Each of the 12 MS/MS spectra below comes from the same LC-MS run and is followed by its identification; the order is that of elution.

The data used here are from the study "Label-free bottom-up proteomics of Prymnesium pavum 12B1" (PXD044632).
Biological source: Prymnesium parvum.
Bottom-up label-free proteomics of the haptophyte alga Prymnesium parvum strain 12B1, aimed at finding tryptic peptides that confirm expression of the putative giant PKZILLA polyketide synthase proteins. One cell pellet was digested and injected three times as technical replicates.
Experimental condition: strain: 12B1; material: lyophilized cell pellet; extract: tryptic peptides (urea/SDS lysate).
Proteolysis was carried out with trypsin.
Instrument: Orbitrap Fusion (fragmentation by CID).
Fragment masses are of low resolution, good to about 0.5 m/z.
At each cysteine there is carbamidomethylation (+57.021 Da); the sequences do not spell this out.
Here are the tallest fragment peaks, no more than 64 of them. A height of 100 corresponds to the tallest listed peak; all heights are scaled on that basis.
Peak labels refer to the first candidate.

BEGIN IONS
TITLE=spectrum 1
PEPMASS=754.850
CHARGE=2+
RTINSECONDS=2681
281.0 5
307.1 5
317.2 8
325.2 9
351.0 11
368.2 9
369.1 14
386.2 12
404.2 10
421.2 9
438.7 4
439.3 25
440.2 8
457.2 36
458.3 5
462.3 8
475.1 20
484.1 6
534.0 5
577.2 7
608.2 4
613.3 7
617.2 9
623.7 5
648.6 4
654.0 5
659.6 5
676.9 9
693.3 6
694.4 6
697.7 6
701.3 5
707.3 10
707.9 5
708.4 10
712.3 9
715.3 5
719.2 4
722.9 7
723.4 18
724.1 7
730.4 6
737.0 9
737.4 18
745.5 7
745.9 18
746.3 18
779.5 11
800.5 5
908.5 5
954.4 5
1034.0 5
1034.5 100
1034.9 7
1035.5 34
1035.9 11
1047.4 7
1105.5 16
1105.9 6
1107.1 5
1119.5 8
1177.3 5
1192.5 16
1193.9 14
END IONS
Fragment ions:
m/z 462.3: y4
m/z 577.2: y5 +D
m/z 1034.5: y10
m/z 1105.5: y11 +A
m/z 1192.5: y12 +S
m/z 317.2: b4
m/z 404.2: b5 +S
m/z 475.1: b6 +A
m/z 1047.4: b12
m/z 707.3: y6-NH3
m/z 386.2: b5-H2O
m/z 457.2: b6-H2O
m/z 745.9: parent-H2O^2+
m/z 458.3: b6-H2O isotope
Candidate: STGASAPAAAM(+15.99)DSSLR
Confidence: 85%
Other possibilities: STGASAP(+15.99)AAAMDSSLR, 5%
Same sequence; the site is what is uncertain.
Mods: oxidation on M11
Taxon: Prymnesium parvum
Precursor neutral mass: 1507.685 Da

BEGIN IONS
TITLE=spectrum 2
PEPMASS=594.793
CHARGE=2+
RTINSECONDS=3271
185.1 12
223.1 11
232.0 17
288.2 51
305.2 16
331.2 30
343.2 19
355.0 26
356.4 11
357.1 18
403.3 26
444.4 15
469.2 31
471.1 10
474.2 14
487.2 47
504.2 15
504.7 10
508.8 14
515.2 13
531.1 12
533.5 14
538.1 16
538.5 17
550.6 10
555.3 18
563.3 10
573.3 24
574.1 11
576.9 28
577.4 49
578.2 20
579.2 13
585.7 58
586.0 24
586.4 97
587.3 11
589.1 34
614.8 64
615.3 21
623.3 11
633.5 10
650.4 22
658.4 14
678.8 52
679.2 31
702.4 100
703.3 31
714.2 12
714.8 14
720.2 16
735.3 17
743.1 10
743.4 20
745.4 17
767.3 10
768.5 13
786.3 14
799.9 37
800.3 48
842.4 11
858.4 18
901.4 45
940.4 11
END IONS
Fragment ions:
m/z 288.2: y2 +LR
m/z 403.3: y3 +D
m/z 474.2: y4 +A
m/z 573.3: y5 +V
m/z 702.4: y6 +E
m/z 858.4: y8 +GV
m/z 331.2: b4
m/z 487.2: b6 +GV
m/z 786.3: b9 +EVA
m/z 901.4: b10 +D
m/z 555.3: y5-H2O
m/z 469.2: b6-H2O
m/z 585.7: parent-H2O^2+
m/z 703.3: y6 isotope
Candidate: TGGDGVEVADLR
Confidence: 99%
Other possibilities: -
Mods: none
Taxon: Prymnesium parvum
Precursor neutral mass: 1187.571 Da

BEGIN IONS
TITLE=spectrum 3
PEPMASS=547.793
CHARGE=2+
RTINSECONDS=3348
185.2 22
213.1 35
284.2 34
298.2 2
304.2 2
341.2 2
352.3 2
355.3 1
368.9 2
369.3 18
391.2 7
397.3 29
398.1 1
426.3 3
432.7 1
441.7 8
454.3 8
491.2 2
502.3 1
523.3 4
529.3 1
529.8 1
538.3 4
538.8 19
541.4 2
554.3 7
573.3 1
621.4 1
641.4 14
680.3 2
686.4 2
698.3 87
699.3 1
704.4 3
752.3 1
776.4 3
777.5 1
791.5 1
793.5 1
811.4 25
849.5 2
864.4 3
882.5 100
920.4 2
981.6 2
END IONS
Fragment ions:
m/z 304.2: y2 +ER
m/z 391.2: y3 +S
m/z 554.3: y4 +Y
m/z 641.4: y5 +S
m/z 698.3: y6 +G
m/z 811.4: y7 +L
m/z 882.5: y8 +A
m/z 441.7: y8^2+
m/z 981.6: y9 +V
m/z 213.1: b2 +IV
m/z 284.2: b3 +A
m/z 397.3: b4 +L
m/z 454.3: b5 +G
m/z 541.4: b6 +S
m/z 704.4: b7 +Y
m/z 920.4: b9 +SE
m/z 680.3: y6-H2O
m/z 864.4: y8-H2O
m/z 523.3: b6-H2O
m/z 185.2: a2
m/z 369.3: a4
m/z 426.3: a5
m/z 538.8: parent-H2O^2+
m/z 398.1: b4 isotope
m/z 699.3: y6 isotope
Candidate: IVALGSYSER
Confidence: 99%
Other possibilities: -
Mods: none
Taxon: Prymnesium parvum
Precursor neutral mass: 1093.571 Da

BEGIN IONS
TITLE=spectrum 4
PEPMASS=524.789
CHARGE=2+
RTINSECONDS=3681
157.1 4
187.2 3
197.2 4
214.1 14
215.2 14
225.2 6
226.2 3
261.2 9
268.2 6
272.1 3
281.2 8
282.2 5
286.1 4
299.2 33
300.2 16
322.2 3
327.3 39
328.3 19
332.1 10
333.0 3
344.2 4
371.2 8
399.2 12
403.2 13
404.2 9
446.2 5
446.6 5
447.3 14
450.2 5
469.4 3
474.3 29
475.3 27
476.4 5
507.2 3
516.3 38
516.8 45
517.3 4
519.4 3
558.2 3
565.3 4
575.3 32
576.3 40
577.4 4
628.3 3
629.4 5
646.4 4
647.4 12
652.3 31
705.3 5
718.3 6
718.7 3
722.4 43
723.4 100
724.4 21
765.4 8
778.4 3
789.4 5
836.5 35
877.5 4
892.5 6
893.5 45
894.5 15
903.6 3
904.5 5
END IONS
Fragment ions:
m/z 261.2: y2 +NK
m/z 332.1: y3 +A
m/z 403.2: y4 +A
m/z 575.3: y6 +TA
m/z 722.4: y7 +F
m/z 892.5: y9 +GL
m/z 157.1: b2 +GV
m/z 214.1: b3 +G
m/z 327.3: b4 +L
m/z 646.4: b7 +FTA
m/z 705.3: y7-NH3
m/z 628.3: b7-H2O
m/z 299.2: a4
m/z 474.3: y5 or b5
m/z 516.3: parent-H2O^2+
m/z 516.8: parent-NH3^2+
Candidate: GVGLFTAAANK
Confidence: 98%
Other possibilities: -
Mods: none
Taxon: Prymnesium parvum
Precursor neutral mass: 1047.563 Da

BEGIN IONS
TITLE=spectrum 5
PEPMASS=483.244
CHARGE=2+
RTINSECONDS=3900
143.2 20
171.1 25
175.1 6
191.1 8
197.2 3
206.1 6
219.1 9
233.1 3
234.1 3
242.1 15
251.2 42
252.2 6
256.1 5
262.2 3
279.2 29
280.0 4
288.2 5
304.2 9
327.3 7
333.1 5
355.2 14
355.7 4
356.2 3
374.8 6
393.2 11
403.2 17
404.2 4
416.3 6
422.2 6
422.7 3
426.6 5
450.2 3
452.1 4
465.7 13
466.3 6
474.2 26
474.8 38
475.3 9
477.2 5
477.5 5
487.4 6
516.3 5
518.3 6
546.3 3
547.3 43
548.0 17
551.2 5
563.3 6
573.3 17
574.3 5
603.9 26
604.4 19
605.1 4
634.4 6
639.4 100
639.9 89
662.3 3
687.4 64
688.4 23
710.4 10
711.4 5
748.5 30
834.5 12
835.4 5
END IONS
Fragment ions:
m/z 175.1: y1 +R
m/z 304.2: y2 +E
m/z 403.2: y3 +V
m/z 516.3: y4 +L
m/z 573.3: y5 +G
m/z 687.4: y6 +N
m/z 834.5: y7 +F
m/z 279.2: b2 +MF
m/z 393.2: b3 +N
m/z 450.2: b4 +G
m/z 563.3: b5 +L
m/z 662.3: b6 +V
m/z 546.3: b5-NH3
m/z 251.2: a2
m/z 422.2: a4
m/z 634.4: a6
m/z 474.2: parent-H2O^2+
m/z 404.2: y3 isotope
m/z 574.3: y5 isotope
m/z 688.4: y6 isotope
m/z 835.4: y7 isotope
Candidate: MFNGLVER
Confidence: 99%
Other possibilities: -
Mods: none
Taxon: Prymnesium parvum
Precursor neutral mass: 964.473 Da

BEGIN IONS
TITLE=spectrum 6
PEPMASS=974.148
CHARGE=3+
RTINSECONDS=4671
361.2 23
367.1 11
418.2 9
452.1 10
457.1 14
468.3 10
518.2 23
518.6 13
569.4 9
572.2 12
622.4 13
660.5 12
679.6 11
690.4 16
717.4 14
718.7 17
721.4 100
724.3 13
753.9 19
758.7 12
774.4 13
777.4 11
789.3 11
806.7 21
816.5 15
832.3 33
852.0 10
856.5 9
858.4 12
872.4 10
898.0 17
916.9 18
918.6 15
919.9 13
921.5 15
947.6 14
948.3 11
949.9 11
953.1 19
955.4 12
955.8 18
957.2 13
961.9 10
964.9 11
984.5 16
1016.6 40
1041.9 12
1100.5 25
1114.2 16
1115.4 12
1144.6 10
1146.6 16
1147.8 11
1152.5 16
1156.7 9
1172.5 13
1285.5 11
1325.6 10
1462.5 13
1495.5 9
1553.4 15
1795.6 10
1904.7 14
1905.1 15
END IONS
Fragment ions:
m/z 721.4: y7
m/z 361.2: y7^2+
m/z 1016.6: y10 +PVV
m/z 569.4: b5
m/z 984.5: b9
m/z 1152.5: b11 +PA
m/z 717.4: b14^2+ +PSP
m/z 1904.7: b19
m/z 953.1: b19^2+
m/z 1100.5: b22^2+ +PVV
Candidate: LTPEQPCSAPAPSPEAAEAPVVPPPPTGR
Confidence: 90%
Other possibilities: -
Mods: only the fixed ones
Taxon: Prymnesium parvum
Precursor neutral mass: 2919.422 Da

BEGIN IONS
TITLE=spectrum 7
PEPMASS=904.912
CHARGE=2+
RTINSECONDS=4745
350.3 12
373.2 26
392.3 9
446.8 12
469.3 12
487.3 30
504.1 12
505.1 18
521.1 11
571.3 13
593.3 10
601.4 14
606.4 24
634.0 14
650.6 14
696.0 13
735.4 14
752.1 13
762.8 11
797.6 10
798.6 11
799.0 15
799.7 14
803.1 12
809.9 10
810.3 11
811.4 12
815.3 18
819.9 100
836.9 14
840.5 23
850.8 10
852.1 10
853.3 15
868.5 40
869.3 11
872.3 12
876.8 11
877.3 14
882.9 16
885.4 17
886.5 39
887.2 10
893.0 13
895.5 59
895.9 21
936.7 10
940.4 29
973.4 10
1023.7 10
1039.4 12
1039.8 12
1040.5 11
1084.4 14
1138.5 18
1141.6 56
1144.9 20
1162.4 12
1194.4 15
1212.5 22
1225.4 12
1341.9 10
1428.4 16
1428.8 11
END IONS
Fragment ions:
m/z 505.1: y4
m/z 606.4: y5 +T
m/z 735.4: y6 +E
m/z 1084.4: y9 +DSF
m/z 1141.6: y10 +G
m/z 571.3: y10^2+
m/z 1212.5: y11 +A
m/z 1428.8: y13 +SE
m/z 819.9: y15^2+ +PL
m/z 840.5: b9
m/z 487.3: y4-H2O
m/z 895.5: parent-H2O^2+
Candidate: GLPLSEAGDSFETQSDR
Confidence: 99%
Other possibilities: -
Mods: none
Taxon: Prymnesium parvum
Precursor neutral mass: 1807.809 Da

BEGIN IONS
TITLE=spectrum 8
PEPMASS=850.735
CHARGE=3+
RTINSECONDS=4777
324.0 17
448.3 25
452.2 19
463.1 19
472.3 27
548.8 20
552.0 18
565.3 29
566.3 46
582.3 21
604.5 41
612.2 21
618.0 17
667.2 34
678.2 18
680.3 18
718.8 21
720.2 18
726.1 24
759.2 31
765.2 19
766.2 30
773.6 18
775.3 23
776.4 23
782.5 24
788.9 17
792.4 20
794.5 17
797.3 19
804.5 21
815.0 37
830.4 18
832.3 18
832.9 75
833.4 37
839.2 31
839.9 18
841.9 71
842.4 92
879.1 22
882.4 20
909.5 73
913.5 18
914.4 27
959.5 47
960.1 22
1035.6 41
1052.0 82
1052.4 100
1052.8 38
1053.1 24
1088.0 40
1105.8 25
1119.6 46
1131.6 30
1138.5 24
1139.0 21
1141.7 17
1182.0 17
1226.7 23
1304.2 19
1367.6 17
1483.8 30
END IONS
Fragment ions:
m/z 913.5: y8
m/z 815.0: y14^2+
m/z 879.1: y15^2+ +Q
m/z 1052.4: y17^2+ +WC
m/z 1088.0: y18^2+ +A
m/z 759.2: y19^3+ +T
m/z 1182.0: y20^2+ +S
m/z 448.3: b5
m/z 794.5: b7 +WC
m/z 909.5: b16-H2O^2+
m/z 1138.5: y19^2+ or b20^2+
Candidate: TSSTAWCQGNCLRDPTVQLVEK
Confidence: 90%
Other possibilities: -
Mods: only the fixed ones
Taxon: Prymnesium parvum
Precursor neutral mass: 2549.183 Da

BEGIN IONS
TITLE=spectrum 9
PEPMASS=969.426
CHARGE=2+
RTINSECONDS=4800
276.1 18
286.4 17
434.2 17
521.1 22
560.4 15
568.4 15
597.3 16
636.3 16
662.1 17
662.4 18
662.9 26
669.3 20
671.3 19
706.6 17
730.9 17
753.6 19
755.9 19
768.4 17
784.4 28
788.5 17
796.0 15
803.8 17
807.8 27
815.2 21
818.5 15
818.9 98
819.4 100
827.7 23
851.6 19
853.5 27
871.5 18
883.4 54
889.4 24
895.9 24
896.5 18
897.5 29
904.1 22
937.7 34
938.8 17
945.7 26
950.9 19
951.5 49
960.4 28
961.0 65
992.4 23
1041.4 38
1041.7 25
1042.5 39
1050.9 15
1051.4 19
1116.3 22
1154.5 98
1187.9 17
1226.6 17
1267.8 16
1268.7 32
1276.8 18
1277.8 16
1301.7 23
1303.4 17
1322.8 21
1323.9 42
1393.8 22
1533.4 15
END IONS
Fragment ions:
m/z 636.3: y6
m/z 883.4: y8 +CS
m/z 1041.4: y10 +AS
m/z 1154.5: y11 +L
m/z 1267.8: y12 +L
m/z 819.4: y16^2+
m/z 671.3: b6
m/z 784.4: b7 +L
m/z 897.5: b8 +L
m/z 951.5: b9-NH3
m/z 521.1: y5 or y10^2+
m/z 960.4: parent-H2O^2+
Candidate: WDPSGQLLASCSDDSTAK
Confidence: 90%
Other possibilities: -
Mods: only the fixed ones
Taxon: Prymnesium parvum
Precursor neutral mass: 1936.837 Da

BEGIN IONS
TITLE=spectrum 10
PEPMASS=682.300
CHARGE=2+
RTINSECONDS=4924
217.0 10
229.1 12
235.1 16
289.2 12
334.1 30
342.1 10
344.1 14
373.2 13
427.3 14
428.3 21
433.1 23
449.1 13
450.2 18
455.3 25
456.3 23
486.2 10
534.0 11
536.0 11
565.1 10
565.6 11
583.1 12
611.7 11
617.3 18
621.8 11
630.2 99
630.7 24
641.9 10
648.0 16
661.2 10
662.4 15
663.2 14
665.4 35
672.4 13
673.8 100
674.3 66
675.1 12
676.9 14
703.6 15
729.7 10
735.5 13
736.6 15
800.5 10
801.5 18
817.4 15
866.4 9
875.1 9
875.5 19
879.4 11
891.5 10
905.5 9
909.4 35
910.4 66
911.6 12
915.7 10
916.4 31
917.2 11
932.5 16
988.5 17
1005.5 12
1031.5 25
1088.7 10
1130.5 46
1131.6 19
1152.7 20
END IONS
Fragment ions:
m/z 235.1: y2 +ES
m/z 449.1: y4 +DV
m/z 433.1: b4
m/z 662.4: b6 +DN
m/z 217.0: y2-H2O
m/z 334.1: b3 or y3
Candidate: DAFVDNGPVDVES
Confidence: 90%
Other possibilities: -
Mods: none
Taxon: Prymnesium parvum
Precursor neutral mass: 1362.585 Da

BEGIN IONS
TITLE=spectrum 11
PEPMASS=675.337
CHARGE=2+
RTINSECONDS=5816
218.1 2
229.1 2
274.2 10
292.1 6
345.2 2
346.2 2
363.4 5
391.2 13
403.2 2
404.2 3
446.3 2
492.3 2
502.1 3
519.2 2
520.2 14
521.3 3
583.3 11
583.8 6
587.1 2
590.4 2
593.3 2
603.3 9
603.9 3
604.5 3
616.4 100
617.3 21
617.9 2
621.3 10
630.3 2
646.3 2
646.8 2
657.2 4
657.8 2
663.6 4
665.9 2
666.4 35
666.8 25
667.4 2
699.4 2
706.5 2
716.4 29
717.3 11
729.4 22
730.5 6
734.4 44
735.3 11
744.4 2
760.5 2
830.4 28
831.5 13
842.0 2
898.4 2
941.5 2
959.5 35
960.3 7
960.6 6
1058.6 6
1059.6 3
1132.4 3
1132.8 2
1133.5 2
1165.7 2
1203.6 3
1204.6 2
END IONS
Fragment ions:
m/z 218.1: y2 +AK
m/z 404.2: y3 +W
m/z 519.2: y4 +D
m/z 616.4: y5 +P
m/z 729.4: y6 +L
m/z 830.4: y7 +T
m/z 959.5: y8 +E
m/z 1058.6: y9 +V
m/z 292.1: b3 +GSF
m/z 391.2: b4 +V
m/z 520.2: b5 +E
m/z 621.3: b6 +T
m/z 734.4: b7 +L
m/z 831.5: b8 +P
m/z 1203.6: b11 +DWA
m/z 941.5: y8-H2O
m/z 274.2: b3-H2O
m/z 716.4: b7-H2O
m/z 363.4: a4
m/z 492.3: a5
m/z 706.5: a7
m/z 603.3: b6-H2O or y10^2+
m/z 666.4: parent-H2O^2+
m/z 521.3: b5 isotope
m/z 617.3: y5 isotope
m/z 717.3: b7-H2O isotope
m/z 730.5: y6 isotope
m/z 735.3: b7 isotope
m/z 960.3: y8 isotope
m/z 1059.6: y9 isotope
m/z 1204.6: b11 isotope
Candidate: GSFVETLPDWAK
Confidence: 99%
Other possibilities: -
Mods: none
Taxon: Prymnesium parvum
Precursor neutral mass: 1348.659 Da

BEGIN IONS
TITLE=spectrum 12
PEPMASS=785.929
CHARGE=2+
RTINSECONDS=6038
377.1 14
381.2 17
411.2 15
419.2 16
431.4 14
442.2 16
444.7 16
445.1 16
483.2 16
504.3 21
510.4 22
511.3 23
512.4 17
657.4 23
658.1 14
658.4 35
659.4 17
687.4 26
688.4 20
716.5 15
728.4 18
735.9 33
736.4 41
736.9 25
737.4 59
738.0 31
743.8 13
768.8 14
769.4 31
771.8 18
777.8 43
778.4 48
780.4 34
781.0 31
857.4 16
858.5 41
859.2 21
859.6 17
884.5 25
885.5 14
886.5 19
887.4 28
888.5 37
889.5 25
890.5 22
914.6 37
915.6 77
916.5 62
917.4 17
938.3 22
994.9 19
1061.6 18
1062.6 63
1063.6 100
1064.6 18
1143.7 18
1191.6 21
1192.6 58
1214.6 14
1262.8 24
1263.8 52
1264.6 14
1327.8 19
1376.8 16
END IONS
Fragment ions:
m/z 687.4: y6
m/z 857.4: y8 +GI
m/z 914.6: y9 +G
m/z 1061.6: y10 +F
m/z 736.4: y14^2+
m/z 381.2: b4
m/z 510.4: b5 +E
m/z 657.4: b6 +F
m/z 884.5: b9 +GGI
m/z 777.8: parent-NH3^2+
m/z 885.5: b9 isotope
Candidate: VPIAEFGGIQEALAR
Confidence: 90%
Other possibilities: -
Mods: none
Taxon: Prymnesium parvum
Precursor neutral mass: 1569.843 Da